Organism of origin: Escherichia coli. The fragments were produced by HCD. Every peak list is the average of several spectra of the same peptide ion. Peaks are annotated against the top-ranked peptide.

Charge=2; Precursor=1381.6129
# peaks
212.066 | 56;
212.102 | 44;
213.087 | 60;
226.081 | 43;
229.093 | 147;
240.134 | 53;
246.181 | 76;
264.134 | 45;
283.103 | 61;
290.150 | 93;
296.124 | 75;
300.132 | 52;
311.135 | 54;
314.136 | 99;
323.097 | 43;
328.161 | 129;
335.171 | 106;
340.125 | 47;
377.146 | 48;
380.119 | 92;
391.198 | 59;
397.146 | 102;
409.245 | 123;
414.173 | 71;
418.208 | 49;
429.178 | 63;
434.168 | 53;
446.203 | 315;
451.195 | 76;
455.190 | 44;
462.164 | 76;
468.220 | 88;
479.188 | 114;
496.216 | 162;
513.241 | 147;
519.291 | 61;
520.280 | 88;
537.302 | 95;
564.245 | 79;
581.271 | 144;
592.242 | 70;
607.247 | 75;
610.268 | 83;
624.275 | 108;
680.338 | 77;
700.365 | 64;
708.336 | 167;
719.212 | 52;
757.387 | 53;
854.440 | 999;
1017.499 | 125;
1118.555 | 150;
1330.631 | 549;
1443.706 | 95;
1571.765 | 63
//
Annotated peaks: 246.181 -> y2 +VK, 409.245 -> y3 +Y, 537.302 -> y4 +Q, 700.365 -> y5 +Y, 757.387 -> y6 +G, 854.440 -> y7 +P, 1017.499 -> y8 +Y, 1118.555 -> y9 +T, 1330.631 -> y11 +PD, 1443.706 -> y12 +L, 1571.765 -> y14 +GA, 300.132 -> b3 +GQN, 414.173 -> b4 +N, 513.241 -> b5 +V, 519.291 -> y4-H2O, 520.280 -> y4-NH3, 283.103 -> b3-NH3, 397.146 -> b4-NH3, 496.216 -> b5-NH3, 624.275 -> b6-NH3, 213.087 -> internal-PD, 229.093 -> internal-NN, 296.124 -> internal-PDT-H2O, 314.136 -> internal-PDT, 328.161 -> internal-NNV, 391.198 -> internal-QYV, 446.203 -> internal-PGYQ, 455.190 -> internal-YQY, 708.336 -> internal-PGYQYV
Candidate: GQNNVQGAC[Carbamidomethyl]DM[Oxidation]GALPDTYPGYQYVK
Confidence in the match: 0.99
Chemical formula: C118H176N32O41S2; Explained intensity: 70%; Bonds covered: 14 of 24; Protein: Formate dehydrogenase H (fdhF, P07658); Location: 334-358; Taxon: Escherichia coli; Order taken from the database: G1-N3, Q6-M11, G12-A13, P15-D16, V24-K25